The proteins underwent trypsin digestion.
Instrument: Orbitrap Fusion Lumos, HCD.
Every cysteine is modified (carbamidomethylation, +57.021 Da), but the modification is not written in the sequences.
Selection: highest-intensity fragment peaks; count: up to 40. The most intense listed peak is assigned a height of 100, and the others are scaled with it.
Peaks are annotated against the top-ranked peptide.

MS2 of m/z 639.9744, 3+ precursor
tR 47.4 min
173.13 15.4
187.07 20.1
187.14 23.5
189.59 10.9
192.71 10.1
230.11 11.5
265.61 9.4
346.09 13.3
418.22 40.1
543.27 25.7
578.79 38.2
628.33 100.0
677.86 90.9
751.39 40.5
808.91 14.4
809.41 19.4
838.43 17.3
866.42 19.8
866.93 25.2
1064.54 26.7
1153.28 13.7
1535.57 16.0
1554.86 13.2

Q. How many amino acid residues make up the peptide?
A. Residues: 17.

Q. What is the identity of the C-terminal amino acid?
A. Arginine, symbol R.

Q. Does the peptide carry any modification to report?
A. No modifications to list.

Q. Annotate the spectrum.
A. b2 (187.07), internal DDD (346.09), y3 (418.22), y9++ (543.27), y10++ (578.79), y11++ (628.33), y12++ (677.86), y13++ (751.39), y14++ (808.91), y14++ iso1 (809.41), y15++ (866.42), y15++ iso1 (866.93)

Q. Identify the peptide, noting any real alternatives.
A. ADDDFVVAPGERLDWGR (confidence 99%)

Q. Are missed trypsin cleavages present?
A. The sequence shows 1: after R12.

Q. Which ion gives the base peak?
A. What appears at m/z 628.33 is y11++, namely the last 11 residues (VAPGERLDWGR), charge 2+.